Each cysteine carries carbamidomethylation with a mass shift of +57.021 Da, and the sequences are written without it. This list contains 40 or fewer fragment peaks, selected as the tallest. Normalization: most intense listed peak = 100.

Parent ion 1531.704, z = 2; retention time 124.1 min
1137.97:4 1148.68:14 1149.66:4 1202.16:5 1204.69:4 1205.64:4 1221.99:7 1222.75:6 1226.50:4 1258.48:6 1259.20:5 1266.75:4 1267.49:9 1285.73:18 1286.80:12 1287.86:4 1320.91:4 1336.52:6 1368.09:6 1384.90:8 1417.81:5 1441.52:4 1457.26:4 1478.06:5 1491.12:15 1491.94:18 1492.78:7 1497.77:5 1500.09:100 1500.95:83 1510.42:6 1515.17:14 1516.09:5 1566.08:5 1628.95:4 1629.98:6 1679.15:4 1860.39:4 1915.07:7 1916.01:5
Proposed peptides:
- TNISDEESEQATEMLVHNAQNLM(+15.99)QSVK - 0.90
Formula: C124H204N36O50S2 | Matched intensity: 22% | Protein match: Vinculin (VCL, P18206) | Taxon: Homo sapiens | Measured neutral mass: 3061.393 Da | Residues the ladder does not order: T1-D5, E7-A11, T12-E13, N18-K27
Peak annotations: 1148.68 -> y10+, 1149.66 -> y10+ isotope, 1202.16 -> y21++, 1204.69 -> b11+, 1205.64 -> b11+ isotope, 1266.75 -> y22++, 1285.73 -> y11+, 1286.80 -> y11+ isotope, 1384.90 -> y12+, 1497.77 -> y13+, 1628.95 -> y14+, 1915.07 -> b17+, 1916.01 -> b17+ isotope

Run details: The sample was prepared from Homo sapiens. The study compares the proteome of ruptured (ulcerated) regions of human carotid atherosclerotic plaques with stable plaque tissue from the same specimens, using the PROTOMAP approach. Sample details: material: carotid atherosclerotic plaque tissue; clinical group: carotid atherosclerosis; method: SDS-PAGE in-gel tryptic digest, label-free LC-MS/MS; fraction: gel band 4. The proteins had been digested by trypsin. The technique used to fragment the peptides was CID. Expect fragment mass errors of up to 0.5 m/z.